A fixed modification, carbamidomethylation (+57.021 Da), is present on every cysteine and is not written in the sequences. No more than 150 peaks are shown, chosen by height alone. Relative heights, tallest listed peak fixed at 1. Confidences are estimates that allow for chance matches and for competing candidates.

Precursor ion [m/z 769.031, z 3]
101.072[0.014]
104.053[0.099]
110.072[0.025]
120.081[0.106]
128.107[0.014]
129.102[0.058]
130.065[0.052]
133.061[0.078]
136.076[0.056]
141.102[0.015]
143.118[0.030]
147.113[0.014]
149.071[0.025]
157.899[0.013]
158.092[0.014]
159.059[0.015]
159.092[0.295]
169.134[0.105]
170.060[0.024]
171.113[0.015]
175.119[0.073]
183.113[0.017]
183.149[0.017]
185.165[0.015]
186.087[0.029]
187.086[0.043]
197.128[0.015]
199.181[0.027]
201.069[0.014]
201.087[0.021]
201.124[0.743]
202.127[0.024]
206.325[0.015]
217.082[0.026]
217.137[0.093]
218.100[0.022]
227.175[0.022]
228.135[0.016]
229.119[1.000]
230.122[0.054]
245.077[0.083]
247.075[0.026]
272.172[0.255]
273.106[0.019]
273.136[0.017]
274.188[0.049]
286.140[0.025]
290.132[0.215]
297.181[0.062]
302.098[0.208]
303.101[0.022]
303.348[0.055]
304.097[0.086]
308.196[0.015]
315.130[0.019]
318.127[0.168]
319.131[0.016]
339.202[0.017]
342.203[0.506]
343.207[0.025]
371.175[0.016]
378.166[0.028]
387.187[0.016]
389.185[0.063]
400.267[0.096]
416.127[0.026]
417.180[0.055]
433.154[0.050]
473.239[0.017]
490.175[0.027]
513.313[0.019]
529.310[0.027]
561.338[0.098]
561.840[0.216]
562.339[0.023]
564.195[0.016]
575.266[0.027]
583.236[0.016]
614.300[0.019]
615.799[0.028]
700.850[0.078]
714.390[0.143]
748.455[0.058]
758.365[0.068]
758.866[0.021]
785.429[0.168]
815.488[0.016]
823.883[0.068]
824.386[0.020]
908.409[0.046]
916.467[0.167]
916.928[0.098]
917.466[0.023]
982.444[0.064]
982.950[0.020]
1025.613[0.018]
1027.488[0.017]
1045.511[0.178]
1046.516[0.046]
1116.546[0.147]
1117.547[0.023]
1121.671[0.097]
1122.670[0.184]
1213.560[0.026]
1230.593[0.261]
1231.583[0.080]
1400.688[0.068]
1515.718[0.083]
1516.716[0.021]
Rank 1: DLLMWMDGINAEMAGQEKPR [very high]
Mods: none
Intensity explained: 71%
Bond coverage: 16 of 19
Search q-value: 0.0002
Measured neutral mass: 2304.071 Da
Residues the ladder does not order: D1-L2, G8-I9, G15-Q16
What each peak is: 101.072 (Q immonium) | 104.053 (M immonium) | 143.118 (int. GI-CO) | 158.092 (y1-NH3+) | 159.092 (W immonium) | 171.113 (int. GI) | 175.119 (y1+) | 186.087 (int. NA) | 199.181 (int. LL-CO) | 201.087 (int. AE) | 201.124 (a2+) | 202.127 (a2+ isotope) | 227.175 (int. LL) | 228.135 (int. IN) | 229.119 (b2+) | 230.122 (b2+ isotope) | 247.075 (int. MD) | 272.172 (y2+) | 286.140 (int. DGI) | 290.132 (int. MW-CO) | 304.097 (int. MDG) | 315.130 (int. NAE) | 318.127 (int. MW) | 319.131 (int. MW isotope) | 342.203 (b3+) | 343.207 (b3+ isotope) | 400.267 (y3+) | 417.180 (int. MDGI) | 433.154 (int. WMD) | 473.239 (b4+) | 490.175 (int. WMDG) | 529.310 (y4+) | 564.195 (int. MWMD) | 615.799 (y11++) | 700.850 (y13++) | 714.390 (y6+) | 758.365 (y14++) | 758.866 (y14++ isotope) | 785.429 (y7+) | 823.883 (y15++) | 824.386 (y15++ isotope) | 908.409 (y16-NH3++) | 916.467 (y8+) | 916.928 (y16++) | 917.466 (y8+ isotope) | 982.444 (y17++) | 982.950 (y17++ isotope) | 1045.511 (y9+) | 1046.516 (y9+ isotope) | 1116.546 (y10+) | 1117.547 (y10+ isotope) | 1213.560 (y11-NH3+) | 1230.593 (y11+) | 1400.688 (y13+) | 1515.718 (y14+) | 1516.716 (y14+ isotope)

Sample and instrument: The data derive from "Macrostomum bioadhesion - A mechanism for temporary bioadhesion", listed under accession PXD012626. Material from Macrostomum lignano was analysed. Sample details: strain: DV1; material: tail tissue; extract: deglycosylated. Digestion protease: trypsin. Setup: Q Exactive, HCD.